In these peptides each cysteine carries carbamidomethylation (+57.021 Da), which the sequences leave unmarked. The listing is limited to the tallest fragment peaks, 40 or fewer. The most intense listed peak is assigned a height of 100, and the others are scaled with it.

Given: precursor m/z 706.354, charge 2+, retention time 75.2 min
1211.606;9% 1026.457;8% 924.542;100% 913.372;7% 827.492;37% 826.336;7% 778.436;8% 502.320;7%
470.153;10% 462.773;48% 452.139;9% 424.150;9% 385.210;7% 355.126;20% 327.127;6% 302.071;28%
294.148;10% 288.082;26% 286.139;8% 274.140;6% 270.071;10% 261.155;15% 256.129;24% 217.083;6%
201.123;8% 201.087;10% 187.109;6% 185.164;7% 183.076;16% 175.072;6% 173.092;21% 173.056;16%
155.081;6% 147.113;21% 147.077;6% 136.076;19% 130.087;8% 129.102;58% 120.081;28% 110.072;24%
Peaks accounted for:
y1	147.113
y4	502.320
y7	827.492
y8	924.542
y8^2	462.773
y11	1211.606
b2	201.087
y1-18	129.102
y1-17	130.087
b2-18	183.076
b4-18	355.126
b5-18	470.153
a2	173.092
internal GD	173.056
internal GDD	288.082
Match: EAGDDPPVEEILK (fairly high)
Modified residues: none
Chemical formula: C61H98N14O24
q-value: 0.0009
Order not fixed by the main ion series: E1-A2, G3-D5, P7-E9, E10-L12

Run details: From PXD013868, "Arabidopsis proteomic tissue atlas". The material is from Arabidopsis thaliana. Sample conditions: strain: Columbia-0; genotype: wild type. Digestion enzyme: trypsin. Spectra from Q Exactive HF, fragmentation method HCD.